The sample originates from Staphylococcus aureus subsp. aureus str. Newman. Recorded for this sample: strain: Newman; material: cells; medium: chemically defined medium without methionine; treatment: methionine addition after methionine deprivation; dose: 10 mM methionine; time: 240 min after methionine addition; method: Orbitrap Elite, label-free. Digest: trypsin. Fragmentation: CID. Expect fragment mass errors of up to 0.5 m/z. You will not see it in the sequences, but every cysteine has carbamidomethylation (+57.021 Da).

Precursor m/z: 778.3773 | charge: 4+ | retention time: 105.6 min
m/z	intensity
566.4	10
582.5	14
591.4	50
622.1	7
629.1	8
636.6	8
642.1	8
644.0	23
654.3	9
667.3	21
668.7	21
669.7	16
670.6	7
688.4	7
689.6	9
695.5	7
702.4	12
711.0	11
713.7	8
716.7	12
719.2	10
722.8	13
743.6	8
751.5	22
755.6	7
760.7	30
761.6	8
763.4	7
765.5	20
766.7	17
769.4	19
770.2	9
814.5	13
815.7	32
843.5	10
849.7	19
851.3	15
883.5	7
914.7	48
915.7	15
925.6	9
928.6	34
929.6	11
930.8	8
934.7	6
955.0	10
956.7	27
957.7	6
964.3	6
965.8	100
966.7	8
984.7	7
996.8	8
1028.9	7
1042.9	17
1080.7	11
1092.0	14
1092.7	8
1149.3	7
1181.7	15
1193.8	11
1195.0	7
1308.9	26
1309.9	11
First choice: SSHIQIFDTTLRDGEQTPGVNFTFDER (very likely, 90%)
Modified residues: none
Elemental formula: C135H204N38O47
Calculated mass: 3109.4741 Da
Mass error: +1.9 ppm
Explained intensity: 39%
Backbone bonds with an ion: 8 of 26
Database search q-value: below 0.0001
Protein: 2-isopropylmalate synthase (leuA, A6QIQ3)
Position in protein: 2-28
Observed mass: 3109.480 Da
Residues the ladder does not order: S1-L11, R12-E15, P18-G19, V20-N21, F24-R27
Matched peaks:
  965.8 b17++
  591.4 y10++
  928.6 b8 or y7
  815.7 b22+++
  956.7 b17-H2O++
  667.3 y5
  1042.9 b19++
  851.3 b15++
  1181.7 y10
  1092.0 y19++ or b20++
  814.5 y6
  566.4 y4
  925.6 y16-H2O++
  642.1 y11++
  1149.3 b21++
  934.7 y16++